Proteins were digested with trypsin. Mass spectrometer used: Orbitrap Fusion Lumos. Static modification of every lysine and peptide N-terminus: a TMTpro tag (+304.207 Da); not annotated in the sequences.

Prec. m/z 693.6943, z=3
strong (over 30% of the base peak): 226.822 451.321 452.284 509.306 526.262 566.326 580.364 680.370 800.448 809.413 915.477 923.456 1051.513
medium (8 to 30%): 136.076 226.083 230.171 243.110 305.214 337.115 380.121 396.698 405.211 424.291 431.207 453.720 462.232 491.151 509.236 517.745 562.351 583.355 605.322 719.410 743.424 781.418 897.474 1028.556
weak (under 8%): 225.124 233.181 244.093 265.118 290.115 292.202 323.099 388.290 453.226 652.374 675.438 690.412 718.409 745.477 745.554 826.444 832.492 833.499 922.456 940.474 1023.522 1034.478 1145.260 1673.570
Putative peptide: FGGNENQLDGYEK (confidence 0.99)
Modified residues: only the fixed ones | Theoretical neutral mass: 2078.0566 Da | Precursor mass error: +2.2 ppm | Explained intensity: 66% | Backbone bonds with an ion: 12 of 12 | Residues whose order the peaks leave open: none
Annotation:
136.076  imm. Y
226.083  internal NE-H2O
243.110  internal NQ
244.093  internal NE
305.214  intact tag
424.291  a(1)
451.321  y(1)
452.284  b(1)
509.306  b(2)
562.351  y(2)-H2O
566.326  b(3)
580.364  y(2)
652.374  a(4)
680.370  b(4)
743.424  y(3)
781.418  a(5)
800.448  y(4)
809.413  b(5)
897.474  y(5)-H2O
915.477  y(5)
923.456  b(6)
1023.522  a(7)
1028.556  y(6)
1051.513  b(7)